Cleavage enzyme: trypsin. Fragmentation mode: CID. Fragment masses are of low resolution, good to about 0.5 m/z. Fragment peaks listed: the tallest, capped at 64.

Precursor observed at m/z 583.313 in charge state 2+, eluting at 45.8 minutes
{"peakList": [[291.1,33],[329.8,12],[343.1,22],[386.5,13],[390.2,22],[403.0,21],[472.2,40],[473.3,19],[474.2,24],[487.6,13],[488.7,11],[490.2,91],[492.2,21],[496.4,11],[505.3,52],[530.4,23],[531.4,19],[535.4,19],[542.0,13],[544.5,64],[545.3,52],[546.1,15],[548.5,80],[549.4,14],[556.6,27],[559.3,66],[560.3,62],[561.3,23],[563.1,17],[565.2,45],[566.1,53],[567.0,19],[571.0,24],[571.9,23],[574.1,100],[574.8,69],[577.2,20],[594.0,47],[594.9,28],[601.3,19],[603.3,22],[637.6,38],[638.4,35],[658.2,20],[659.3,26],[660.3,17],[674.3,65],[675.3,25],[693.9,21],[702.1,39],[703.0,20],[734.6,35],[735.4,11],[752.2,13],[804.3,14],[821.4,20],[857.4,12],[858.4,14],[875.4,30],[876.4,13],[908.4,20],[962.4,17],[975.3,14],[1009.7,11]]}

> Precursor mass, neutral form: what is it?
1164.611 Da. Working: subtract the proton mass 1.00728 from the m/z, then multiply by 2.

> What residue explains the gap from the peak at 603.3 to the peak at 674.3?
The difference is 71.0, which corresponds to alanine (A), residue mass 71.0.

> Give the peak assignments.
291.1 → y3 +SGK
390.2 → y4 +V
603.3 → y6 +NV
674.3 → y7 +A
821.4 → y8 +F
908.4 → y9 +S
1009.7 → y10 +T
505.3 → y10++
492.2 → b5
563.1 → b6 +A
875.4 → b9 +NVV
962.4 → b10 +S
474.2 → b5-H2O
659.3 → b7-H2O
857.4 → b9-H2O
858.4 → b9-NH3
574.1 → precursor-H2O++
675.3 → y7 isotope
876.4 → b9 isotope

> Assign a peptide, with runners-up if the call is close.
GVTSFANVVSGK
P(correct): 99%

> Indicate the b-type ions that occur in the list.
b5, b6, b9 and b10.

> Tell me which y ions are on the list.
y3, y4, y6, y7, y8, y9 and y10.